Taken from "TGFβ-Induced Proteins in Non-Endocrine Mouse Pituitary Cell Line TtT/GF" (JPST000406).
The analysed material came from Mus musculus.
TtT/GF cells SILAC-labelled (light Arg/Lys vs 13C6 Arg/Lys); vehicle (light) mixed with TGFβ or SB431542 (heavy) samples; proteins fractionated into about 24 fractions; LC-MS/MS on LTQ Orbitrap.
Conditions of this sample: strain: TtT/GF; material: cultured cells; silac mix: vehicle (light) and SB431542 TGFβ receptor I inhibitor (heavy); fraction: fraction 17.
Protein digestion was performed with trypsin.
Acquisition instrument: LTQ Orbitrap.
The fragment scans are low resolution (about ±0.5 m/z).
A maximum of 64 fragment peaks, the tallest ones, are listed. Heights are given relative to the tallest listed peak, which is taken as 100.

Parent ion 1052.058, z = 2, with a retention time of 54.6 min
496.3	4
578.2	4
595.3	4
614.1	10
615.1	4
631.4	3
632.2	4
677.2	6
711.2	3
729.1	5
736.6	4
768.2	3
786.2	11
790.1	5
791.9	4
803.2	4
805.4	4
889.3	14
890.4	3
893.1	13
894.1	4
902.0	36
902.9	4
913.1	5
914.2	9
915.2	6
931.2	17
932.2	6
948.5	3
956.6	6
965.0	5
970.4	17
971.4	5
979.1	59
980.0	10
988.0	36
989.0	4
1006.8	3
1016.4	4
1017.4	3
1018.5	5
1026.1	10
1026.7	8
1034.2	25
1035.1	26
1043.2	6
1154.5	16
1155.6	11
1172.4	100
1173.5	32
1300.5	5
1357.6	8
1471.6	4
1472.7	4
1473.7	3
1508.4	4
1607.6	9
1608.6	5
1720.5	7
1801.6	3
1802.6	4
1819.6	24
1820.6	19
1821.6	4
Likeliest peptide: GAGDAMENGKPGPVQVVLVHK - secure
PTMs: none
Calculated monoisotopic mass: 2102.0943 Da
Share of listed intensity explained: 70%
Cleavages seen: 11 of 20
Protein match: Atlastin-3 (Atl3, Q91YH5)
Position in protein: 14-34
Neutral mass: 2102.101 Da
Order not shown by the fragments: G1-A2, G3-D4, A5-E7, P11-G12, P13-V16, H20-K21
Fragment ions: y(4) at 496.3; y(5)-NH3 at 578.2; y(5) at 595.3; b(7)-H2O at 614.1; b(7)-H2O isotope at 615.1; b(7) at 632.2; y(6)-NH3 at 677.2; b(8)-NH3 at 729.1; b(9)-NH3 at 786.2; b(9) at 803.2; y(7)-NH3 at 805.4; y(17)²⁺ at 902.0; b(10)-H2O at 913.1; b(10)-NH3 at 914.2; b(10)-NH3 isotope at 915.2; b(10) at 931.2; b(10) isotope at 932.2; b(20)²⁺ or y(19)-H2O²⁺ at 979.1; y(19)²⁺ at 988.0; y(9) at 1018.5; y(11)-H2O at 1154.5; y(11)-H2O isotope at 1155.6; y(11) at 1172.4; y(11) isotope at 1173.5; y(12) at 1300.5; y(13) at 1357.6; y(14) at 1471.6; y(14) isotope at 1472.7; b(16) at 1508.4; b(17) at 1607.6; b(17) isotope at 1608.6; b(18) at 1720.5; b(19)-H2O at 1801.6; b(19) at 1819.6; b(19) isotope at 1820.6